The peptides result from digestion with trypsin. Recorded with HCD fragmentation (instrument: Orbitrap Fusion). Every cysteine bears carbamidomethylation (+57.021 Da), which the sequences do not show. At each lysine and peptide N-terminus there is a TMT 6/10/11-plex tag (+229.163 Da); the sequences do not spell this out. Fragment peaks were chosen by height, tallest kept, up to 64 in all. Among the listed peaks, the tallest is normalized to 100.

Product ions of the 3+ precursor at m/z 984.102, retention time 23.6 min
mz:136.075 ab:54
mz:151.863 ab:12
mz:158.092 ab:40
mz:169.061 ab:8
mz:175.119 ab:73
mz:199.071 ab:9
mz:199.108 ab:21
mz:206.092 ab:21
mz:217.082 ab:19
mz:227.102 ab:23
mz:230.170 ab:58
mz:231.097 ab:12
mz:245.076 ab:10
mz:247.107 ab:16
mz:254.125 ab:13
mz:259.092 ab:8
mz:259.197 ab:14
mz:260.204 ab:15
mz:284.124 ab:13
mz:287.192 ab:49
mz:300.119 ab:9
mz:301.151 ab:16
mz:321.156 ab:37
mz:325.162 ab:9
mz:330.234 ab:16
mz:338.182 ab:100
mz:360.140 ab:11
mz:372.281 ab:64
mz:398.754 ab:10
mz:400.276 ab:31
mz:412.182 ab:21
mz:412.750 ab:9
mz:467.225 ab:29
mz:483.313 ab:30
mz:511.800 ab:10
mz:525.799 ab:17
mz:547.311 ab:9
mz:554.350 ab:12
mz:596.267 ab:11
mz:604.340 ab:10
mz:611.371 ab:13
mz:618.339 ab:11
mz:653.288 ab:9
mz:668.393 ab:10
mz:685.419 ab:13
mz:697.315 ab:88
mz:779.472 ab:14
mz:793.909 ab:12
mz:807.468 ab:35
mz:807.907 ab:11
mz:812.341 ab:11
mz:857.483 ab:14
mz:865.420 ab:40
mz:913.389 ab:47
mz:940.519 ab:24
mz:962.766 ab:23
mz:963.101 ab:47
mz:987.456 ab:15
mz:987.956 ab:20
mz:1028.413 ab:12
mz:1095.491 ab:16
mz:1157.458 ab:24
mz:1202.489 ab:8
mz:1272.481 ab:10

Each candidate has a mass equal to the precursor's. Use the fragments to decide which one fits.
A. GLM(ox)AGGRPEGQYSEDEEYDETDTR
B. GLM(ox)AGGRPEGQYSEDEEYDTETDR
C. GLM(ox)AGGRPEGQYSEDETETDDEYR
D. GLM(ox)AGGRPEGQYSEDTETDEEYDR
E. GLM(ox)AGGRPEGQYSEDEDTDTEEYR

The answer is GLM(ox)AGGRPEGQYSEDEDTDTEEYR, option E. Looking at matched b and y ions, we get 9 for A, 9 for B, 11 for C, 8 for D and 14 for E.

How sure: secure, 99%
Peaks accounted for: immonium Y = 136.075 | y1-NH3 = 158.092 | y1 = 175.119 | int. SE-H2O = 199.071 | int. PE-CO = 199.108 | int. SE = 217.082 | int. PE = 227.102 | tag ion = 230.170 | int. TE = 231.097 | int. ED = 245.076 | int. EE = 259.092 | a1 = 259.197 | int. PEG = 284.124 | b1 = 287.192 | y2-NH3 = 321.156 | y2 = 338.182 | int. TEE = 360.140 | a2 = 372.281 | b2 = 400.276 | int. PEGQ = 412.182 | y3 = 467.225 | b3-CH4SO = 483.313 | b3 = 547.311 | b4-CH4SO = 554.350 | y4 = 596.267 | b5-CH4SO = 611.371 | b6-CH4SO = 668.393 | y5 = 697.315 | y6 = 812.341 | y7 = 913.389 | p-CH4SO^3 = 962.766 | p-CH4SO^3+i = 963.101 | y8 = 1028.413 | y9 = 1157.458 | y21^2 = 1202.489 | y10 = 1272.481